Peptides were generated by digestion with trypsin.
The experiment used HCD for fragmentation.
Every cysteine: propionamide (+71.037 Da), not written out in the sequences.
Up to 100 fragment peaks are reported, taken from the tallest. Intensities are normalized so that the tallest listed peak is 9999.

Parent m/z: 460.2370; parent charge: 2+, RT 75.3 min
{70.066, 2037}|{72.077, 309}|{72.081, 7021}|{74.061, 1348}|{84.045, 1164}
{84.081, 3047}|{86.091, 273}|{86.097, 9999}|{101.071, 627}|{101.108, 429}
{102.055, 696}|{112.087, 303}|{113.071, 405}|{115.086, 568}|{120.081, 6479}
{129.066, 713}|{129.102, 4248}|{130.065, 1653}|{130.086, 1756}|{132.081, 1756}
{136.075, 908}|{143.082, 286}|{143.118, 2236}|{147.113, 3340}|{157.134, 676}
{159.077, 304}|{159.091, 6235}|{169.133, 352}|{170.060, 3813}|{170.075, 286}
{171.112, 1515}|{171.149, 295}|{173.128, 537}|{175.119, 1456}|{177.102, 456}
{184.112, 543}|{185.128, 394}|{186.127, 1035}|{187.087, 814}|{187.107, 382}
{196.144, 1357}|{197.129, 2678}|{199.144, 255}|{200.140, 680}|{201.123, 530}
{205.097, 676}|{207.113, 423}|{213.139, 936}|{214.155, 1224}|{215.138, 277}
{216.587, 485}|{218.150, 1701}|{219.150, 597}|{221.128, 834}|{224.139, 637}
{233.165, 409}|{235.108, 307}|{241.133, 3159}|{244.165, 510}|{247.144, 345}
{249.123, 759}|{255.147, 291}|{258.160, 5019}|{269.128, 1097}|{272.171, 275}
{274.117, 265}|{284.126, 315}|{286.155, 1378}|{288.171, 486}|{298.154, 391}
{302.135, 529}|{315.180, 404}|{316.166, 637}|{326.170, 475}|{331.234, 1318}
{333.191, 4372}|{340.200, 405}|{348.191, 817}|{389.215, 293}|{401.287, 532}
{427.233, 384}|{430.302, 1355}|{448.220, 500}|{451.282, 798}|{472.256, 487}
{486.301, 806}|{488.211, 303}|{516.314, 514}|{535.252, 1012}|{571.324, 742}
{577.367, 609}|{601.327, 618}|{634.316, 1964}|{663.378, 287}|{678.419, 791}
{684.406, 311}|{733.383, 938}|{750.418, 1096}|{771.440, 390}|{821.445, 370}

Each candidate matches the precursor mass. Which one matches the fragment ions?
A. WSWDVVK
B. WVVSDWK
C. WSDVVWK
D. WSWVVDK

Candidate B. The matched b and y ions number 3 for A, 8 for B, 5 for C and 3 for D.

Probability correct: 99%
Marked peaks: 72.081 imm V, 84.081 imm K-NH3, 101.108 imm K, 129.102 y1-H2O, 130.086 y1-NH3, 147.113 y1, 159.091 imm W, 258.160 a2, 284.126 int VSD-H2O, 286.155 b2, 302.135 int VSD, 315.180 y2-H2O, 316.166 y2-NH3, 333.191 y2, 448.220 y3, 472.256 b4, 488.211 int VSDW, 535.252 y4, 634.316 y5, 733.383 y6